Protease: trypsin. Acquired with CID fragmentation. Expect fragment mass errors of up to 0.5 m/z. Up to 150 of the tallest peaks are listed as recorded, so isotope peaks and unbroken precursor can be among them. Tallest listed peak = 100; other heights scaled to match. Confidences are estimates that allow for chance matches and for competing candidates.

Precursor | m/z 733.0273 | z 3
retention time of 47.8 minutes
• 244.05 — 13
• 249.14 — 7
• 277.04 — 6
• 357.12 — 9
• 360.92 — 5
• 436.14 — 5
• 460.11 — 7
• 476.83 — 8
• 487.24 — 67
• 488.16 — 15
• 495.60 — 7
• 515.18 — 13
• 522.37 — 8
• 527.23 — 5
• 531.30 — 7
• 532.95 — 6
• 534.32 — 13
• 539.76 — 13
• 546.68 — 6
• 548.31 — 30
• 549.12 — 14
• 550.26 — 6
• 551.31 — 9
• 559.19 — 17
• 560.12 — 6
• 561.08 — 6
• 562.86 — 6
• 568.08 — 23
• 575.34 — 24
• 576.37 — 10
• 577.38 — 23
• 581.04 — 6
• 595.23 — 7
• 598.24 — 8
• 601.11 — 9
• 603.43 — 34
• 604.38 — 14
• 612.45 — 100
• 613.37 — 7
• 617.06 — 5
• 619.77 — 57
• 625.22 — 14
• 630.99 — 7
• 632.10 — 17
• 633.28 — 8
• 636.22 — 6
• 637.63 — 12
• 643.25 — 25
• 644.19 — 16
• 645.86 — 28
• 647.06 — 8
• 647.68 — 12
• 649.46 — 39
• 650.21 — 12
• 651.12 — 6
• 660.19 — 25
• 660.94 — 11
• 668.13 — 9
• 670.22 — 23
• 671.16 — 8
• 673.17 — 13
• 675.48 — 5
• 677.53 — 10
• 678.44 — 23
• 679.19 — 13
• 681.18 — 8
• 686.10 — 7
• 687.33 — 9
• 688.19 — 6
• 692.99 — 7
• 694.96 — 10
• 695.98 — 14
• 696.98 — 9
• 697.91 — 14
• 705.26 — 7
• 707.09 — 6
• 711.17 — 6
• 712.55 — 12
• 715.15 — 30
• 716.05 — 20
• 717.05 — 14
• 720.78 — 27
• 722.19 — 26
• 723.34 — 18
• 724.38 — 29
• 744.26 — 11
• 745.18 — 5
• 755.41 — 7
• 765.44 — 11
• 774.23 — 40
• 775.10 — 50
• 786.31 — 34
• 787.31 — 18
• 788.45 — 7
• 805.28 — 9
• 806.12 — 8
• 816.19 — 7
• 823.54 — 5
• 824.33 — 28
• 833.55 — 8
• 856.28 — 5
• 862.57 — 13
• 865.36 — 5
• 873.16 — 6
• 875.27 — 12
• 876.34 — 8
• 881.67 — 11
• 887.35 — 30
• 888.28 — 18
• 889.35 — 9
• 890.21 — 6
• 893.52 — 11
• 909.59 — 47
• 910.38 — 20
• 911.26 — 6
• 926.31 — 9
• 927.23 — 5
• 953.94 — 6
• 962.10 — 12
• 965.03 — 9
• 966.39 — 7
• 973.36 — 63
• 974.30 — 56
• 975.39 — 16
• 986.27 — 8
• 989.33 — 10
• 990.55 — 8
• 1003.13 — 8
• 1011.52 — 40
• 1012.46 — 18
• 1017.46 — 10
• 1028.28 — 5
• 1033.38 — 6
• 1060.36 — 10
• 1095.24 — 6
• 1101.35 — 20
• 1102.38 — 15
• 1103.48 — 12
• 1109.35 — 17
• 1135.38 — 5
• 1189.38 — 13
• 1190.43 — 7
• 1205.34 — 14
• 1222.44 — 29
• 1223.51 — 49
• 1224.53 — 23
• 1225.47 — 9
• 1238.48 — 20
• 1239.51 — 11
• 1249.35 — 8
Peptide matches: no peptide assigned